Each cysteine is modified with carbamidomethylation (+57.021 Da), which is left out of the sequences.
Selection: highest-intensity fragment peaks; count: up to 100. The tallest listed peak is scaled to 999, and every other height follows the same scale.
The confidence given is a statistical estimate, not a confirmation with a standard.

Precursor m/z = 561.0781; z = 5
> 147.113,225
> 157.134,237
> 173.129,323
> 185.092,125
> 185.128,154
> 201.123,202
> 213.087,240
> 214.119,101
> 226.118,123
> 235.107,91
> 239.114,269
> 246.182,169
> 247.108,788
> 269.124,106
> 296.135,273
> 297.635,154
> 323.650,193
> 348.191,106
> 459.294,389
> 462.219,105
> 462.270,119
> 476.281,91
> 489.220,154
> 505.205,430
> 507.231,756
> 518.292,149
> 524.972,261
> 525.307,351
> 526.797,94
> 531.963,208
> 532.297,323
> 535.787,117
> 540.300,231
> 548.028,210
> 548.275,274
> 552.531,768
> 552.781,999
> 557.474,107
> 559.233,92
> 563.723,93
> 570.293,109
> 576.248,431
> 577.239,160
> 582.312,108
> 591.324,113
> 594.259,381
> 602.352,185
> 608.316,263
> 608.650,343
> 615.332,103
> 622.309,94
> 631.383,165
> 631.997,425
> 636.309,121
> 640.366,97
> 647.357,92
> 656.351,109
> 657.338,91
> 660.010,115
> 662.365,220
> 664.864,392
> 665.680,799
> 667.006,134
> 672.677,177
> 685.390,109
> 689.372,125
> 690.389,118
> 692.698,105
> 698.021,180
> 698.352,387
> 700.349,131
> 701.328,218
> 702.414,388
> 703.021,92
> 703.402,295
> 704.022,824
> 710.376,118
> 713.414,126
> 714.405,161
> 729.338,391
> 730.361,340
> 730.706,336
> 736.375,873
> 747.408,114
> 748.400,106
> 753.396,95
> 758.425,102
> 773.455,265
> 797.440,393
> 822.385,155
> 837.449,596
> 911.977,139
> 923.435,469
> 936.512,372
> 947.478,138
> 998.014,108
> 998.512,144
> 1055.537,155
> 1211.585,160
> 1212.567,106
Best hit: HTGPNSPDTANDGFVRLRGLPFGCSK selected as M+1
Match confidence: fairly high, 90%
Formula: C120H186N38O38S | Calculated mass: 2799.3511 Da | Measured neutral mass: 2800.354 Da (M+1 peak)
Peaks accounted for: 147.113 is y1, 239.114 is b2, 269.124 is int. GPN, 296.135 is b3, 297.635 is b6 2+, 489.220 is b5-H2O, 507.231 is b5, 531.963 is y14 3+, 532.297 is y14 3+ isotope, 557.474 is precursor-NH3 5+, 576.248 is b6-H2O, 577.239 is b6-NH3, 594.259 is b6, 608.316 is y16 3+, 608.650 is y16 3+ isotope, 631.997 is y17 3+, 665.680 is y18 3+, 704.022 is y19 3+, 736.375 is y20 3+, 797.440 is y14 2+, 911.977 is y16 2+, 947.478 is y17 2+, 998.014 is y18 2+, 998.512 is y18 2+ isotope, 1055.537 is y19 2+

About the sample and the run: The biological material was derived from Homo sapiens. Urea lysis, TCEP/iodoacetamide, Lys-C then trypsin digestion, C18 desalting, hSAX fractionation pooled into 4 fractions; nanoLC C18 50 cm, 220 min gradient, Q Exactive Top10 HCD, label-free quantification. Conditions of this sample: strain: NB4; material: cells; medium: RPMI-1640; method: label-free nanoLC-MS/MS, Q Exactive, Top10 HCD. Digestion protease: trypsin. Fragmentation used: HCD.